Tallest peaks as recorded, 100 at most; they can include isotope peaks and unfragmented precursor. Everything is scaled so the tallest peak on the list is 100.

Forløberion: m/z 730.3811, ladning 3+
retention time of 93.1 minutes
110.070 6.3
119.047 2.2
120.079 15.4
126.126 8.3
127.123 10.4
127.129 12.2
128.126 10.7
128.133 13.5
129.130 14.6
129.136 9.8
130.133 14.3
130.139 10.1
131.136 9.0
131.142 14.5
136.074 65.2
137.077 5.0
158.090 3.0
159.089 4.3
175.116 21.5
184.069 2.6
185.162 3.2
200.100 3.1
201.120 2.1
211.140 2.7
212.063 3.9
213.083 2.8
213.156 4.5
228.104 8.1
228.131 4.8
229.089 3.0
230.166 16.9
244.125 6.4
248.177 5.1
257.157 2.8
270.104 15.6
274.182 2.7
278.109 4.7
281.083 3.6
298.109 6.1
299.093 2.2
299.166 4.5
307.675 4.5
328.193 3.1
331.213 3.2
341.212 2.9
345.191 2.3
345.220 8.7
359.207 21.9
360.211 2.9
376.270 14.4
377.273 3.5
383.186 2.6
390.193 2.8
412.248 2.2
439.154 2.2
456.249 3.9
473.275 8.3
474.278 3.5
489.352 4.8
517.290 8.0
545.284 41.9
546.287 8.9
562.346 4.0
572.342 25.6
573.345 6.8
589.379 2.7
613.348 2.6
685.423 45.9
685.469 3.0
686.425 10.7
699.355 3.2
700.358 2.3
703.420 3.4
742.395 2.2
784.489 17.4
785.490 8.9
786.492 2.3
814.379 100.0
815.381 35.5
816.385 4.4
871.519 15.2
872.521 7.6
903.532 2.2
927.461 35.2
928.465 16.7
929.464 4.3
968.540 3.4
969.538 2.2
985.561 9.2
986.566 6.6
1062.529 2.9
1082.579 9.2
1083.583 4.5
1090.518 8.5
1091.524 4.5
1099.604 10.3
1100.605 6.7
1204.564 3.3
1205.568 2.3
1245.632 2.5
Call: [TMT6plex]-EWPGDLYNNSVIVQAVR
Estimated probability: 0.99
Alternatives: -
PTMs: a TMT 6/10/11-plex tag on the N-terminus
Molecular formula: C96[13C]4H154N25[15N]O29
Monoisotopic mass: 2188.1480 Da
Precursor mass error: -12.1 ppm
Backbone bonds with an ion: 15 of 16
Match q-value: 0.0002
Order not fixed by the main ion series: P3-G4
Identified fragments: 814.379 is b5, 136.074 is Imm-Y, 685.423 is y6, 545.284 is b2, 815.381 is b5 isotope, 927.461 is b6, 572.342 is y5, 359.207 is b1, 175.116 is y1, 784.489 is y7, 230.166 is cleaved tag, 928.465 is b6 isotope, 270.104 is int. PGD, 871.519 is y8, 129.130 is reporter, 131.142 is reporter, 130.133 is reporter, 128.133 is reporter, 127.129 is reporter, 128.126 is reporter, 686.425 is y6 isotope, 127.123 is reporter, 1099.604 is y10, 130.139 is reporter, 129.136 is reporter, 985.561 is y9, 1082.579 is y10-NH3, 131.136 is reporter, 546.287 is b2 isotope, 785.490 is y7 isotope, 345.220 is y3, 1090.518 is b7, 473.275 is y4, 126.126 is reporter, 517.290 is a2, 872.521 is y8 isotope, 573.345 is y5 isotope, 1100.605 is y10 isotope, 986.566 is y9 isotope, 137.077 is Imm-Y isotope, 228.131 is int. VQ, 278.109 is int. YN, 1083.583 is y10-NH3 isotope, 213.156 is int. VI, 1091.524 is b7 isotope, 299.166 is int. VQA, 816.385 is b5 2nd isotope, 929.464 is b6 2nd isotope, 159.089 is Imm-W, 456.249 is y4-NH3, 474.278 is y4 isotope, 968.540 is y9-NH3, 1204.564 is b8, 331.213 is a1, 185.162 is int. VI-CO, 699.355 is b4, 200.100 is int. QA, 328.193 is y3-NH3, 229.089 is int. NN, 158.090 is y1-NH3, 341.212 is int. IVQ, 360.211 is b1 isotope, 1062.529 is a7, 257.157 is y2-NH3, 274.182 is y2, 383.186 is int. PGDL, 1245.632 is y11-NH3, 700.358 is b4 isotope, 786.492 is y7 2nd isotope, 1205.568 is b8 isotope, 412.248 is int. IVQA, 969.538 is y9-NH3 isotope

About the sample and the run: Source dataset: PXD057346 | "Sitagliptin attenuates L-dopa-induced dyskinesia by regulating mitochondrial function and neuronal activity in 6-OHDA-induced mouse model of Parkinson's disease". The biological source of the sample is Mus musculus. Enzymatic digestion was performed using trypsin. Mass spectrometer: Orbitrap Exploris 240. Fragmentation method: HCD.